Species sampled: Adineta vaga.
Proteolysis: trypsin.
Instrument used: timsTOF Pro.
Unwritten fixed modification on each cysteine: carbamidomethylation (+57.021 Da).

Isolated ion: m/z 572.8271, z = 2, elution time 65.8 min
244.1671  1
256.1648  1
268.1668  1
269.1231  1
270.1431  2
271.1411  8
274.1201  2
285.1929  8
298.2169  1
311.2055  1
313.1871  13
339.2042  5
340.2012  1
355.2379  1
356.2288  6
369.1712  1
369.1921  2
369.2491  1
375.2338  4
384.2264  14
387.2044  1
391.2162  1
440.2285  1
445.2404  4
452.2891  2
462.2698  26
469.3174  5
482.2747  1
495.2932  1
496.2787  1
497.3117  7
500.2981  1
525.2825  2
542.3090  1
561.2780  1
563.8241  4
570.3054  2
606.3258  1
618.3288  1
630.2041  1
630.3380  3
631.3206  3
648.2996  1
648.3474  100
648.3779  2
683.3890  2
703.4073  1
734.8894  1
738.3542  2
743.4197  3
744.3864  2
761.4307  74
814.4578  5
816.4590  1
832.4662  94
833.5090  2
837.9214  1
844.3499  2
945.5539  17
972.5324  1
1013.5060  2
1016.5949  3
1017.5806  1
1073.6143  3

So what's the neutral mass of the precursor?
1143.640 Da, where the mass equals 2 times (m/z − 1.00728).

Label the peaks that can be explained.
375.2338 y3 +LSR, 462.2698 y4 +S, 648.3474 y5 +W, 761.4307 y6 +L, 832.4662 y7 +A, 945.5539 y8 +L, 1016.5949 y9 +A, 1073.6143 y10 +G, 313.1871 b4, 384.2264 b5 +A, 497.3117 b6 +L, 683.3890 b7 +W, 445.2404 y4-NH3, 630.3380 y5-H2O, 631.3206 y5-NH3, 743.4197 y6-H2O, 814.4578 y7-H2O, 285.1929 a4, 356.2288 a5, 469.3174 a6, 563.8241 prec-H2O++, 256.1648 internal ALA, 274.1201 internal WS, 369.1921 internal LWS-H2O, 369.2491 internal ALAL, 387.2044 internal LWS

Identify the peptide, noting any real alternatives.
AGALALWSLSR
Confidence: almost certain

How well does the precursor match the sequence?
The calculated value is m/z 572.8273, and the resulting error is -0.3 ppm.

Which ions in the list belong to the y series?
y3, y4, y5, y6, y7, y8, y9 and y10.